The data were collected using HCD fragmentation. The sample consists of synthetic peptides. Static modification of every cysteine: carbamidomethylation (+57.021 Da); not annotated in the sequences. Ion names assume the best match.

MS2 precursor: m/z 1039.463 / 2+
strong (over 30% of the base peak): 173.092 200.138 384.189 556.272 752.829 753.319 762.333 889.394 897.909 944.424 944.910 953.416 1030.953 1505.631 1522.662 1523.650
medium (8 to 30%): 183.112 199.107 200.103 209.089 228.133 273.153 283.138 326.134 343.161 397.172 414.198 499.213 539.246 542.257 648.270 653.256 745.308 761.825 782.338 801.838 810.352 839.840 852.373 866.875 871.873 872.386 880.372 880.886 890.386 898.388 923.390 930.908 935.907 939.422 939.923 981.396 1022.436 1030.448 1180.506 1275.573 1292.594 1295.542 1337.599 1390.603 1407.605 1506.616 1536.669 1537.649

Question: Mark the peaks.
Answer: {"173.092": "y2 +PG", "556.272": "y6", "923.390": "y9 +HDD", "1536.669": "y14", "228.133": "b2 +QV", "343.161": "b3 +D", "414.198": "b4 +A", "542.257": "b5 +Q", "1292.594": "b11", "1407.605": "b12 +D", "1522.662": "b13 +D", "761.825": "b13^2", "810.352": "b14^2 +P", "889.394": "b16^2 +TG", "953.416": "b17^2 +Q", "283.138": "y3-H2O", "539.246": "y6-NH3", "326.134": "b3-NH3", "397.172": "b4-NH3", "852.373": "b8-H2O", "1275.573": "b11-NH3", "1390.603": "b12-NH3", "1505.631": "b13-NH3", "752.829": "b13-H2O^2", "753.319": "b13-NH3^2", "801.838": "b14-NH3^2", "880.372": "b16-H2O^2", "880.886": "b16-NH3^2", "944.424": "b17-H2O^2", "944.910": "b17-NH3^2", "200.138": "a2", "1030.448": "p-H2O^2", "1030.953": "p-NH3^2", "199.107": "int PT", "200.103": "int AQ", "384.189": "int PTGQ", "762.333": "b13^2+i"}

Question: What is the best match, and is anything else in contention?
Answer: QVDAQAQEREHDDPTGQPG
Assignment confidence: high, 99%